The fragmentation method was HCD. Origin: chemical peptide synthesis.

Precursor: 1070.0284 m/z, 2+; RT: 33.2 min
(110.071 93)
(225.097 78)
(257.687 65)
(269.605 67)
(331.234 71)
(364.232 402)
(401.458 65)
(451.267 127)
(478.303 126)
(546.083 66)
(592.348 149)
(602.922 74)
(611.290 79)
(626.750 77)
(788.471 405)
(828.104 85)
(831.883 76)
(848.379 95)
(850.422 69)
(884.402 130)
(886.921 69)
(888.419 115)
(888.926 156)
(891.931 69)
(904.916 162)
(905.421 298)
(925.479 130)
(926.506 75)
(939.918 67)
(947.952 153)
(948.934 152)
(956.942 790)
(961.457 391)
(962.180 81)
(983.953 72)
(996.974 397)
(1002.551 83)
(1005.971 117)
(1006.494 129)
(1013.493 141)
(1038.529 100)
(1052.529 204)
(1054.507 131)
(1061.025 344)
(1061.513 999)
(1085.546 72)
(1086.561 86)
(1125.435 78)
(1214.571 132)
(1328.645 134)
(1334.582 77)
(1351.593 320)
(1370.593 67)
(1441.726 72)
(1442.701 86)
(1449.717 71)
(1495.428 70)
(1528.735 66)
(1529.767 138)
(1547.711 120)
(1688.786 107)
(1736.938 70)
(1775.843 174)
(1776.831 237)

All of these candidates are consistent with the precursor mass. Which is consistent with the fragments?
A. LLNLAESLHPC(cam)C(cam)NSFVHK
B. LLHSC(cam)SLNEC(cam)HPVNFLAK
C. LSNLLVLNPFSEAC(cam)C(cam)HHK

(B)

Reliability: almost certain
Explained peaks:
mz,ion
331.234,y3+
478.303,y4+
592.348,y5+
788.471,y7+
1085.546,y9+
1328.645,y11+
1441.726,y12+
1528.735,y13+
1688.786,y14+
1775.843,y15+
888.419,y15++
956.942,y16++
1013.493,y17++
364.232,b3+
451.267,b4+
611.290,b5+
1054.507,b9+
1351.593,b11+
1547.711,b13+
904.916,b15++
961.457,b16++
996.974,b17++
947.952,y16-H2O++
1334.582,b11-NH3+
1061.025,precursor-H2O++
1061.513,precursor-NH3++
225.097,int. HS
110.071,imm H
888.926,y15++ isotope
905.421,b15++ isotope